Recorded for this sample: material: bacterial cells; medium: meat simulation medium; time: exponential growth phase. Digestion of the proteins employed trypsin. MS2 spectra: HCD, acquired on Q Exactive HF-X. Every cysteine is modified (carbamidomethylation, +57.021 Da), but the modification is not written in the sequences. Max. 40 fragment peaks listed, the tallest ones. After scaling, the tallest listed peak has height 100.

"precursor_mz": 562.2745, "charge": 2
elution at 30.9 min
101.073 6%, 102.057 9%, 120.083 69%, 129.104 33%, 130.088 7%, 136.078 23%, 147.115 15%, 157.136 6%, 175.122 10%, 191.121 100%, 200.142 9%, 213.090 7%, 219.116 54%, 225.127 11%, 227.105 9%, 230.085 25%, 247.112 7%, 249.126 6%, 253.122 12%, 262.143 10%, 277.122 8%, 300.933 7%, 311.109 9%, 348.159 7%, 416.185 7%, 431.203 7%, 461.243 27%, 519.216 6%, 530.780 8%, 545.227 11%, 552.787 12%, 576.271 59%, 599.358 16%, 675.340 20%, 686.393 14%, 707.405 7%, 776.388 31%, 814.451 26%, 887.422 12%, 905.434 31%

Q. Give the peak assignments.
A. 147.115: y1 +K; 262.143: y2 +D; 461.243: y4 +AQ; 576.271: y5 +N(deam); 675.340: y6 +V; 776.388: y7 +T; 905.434: y8 +E; 219.116: b2 +AF; 348.159: b3 +E; 129.104: y1-18; 130.088: y1-17; 887.422: y8-18; 431.203: b4-18; 191.121: a2; 249.126: internal FE-28; 277.122: internal FE; 101.073: immonium Q; 102.057: immonium E; 120.083: immonium F

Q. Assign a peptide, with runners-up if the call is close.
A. AFETVN(deam)AQDK, 99%

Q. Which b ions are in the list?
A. b2 and b3.

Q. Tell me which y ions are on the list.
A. y1, y2, y4, y5, y6, y7 and y8.

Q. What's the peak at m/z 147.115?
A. Peak at m/z 147.115, assigned y1: the last residue (K), charge 1+.